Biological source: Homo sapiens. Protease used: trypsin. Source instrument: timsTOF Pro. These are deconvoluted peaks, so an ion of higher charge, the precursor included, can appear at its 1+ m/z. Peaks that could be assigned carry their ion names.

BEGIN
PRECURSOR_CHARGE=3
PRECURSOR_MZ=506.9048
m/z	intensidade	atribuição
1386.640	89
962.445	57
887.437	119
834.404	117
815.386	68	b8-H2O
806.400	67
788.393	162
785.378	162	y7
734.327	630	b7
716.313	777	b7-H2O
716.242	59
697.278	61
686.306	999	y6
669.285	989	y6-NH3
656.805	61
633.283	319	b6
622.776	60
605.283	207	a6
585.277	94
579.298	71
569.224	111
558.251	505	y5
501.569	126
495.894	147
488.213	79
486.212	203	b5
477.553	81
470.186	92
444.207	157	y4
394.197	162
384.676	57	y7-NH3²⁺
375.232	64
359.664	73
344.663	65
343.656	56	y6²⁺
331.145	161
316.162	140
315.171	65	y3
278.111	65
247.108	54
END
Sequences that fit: {"AHYGGFTVQNEAN(-17.03)K": 0.70}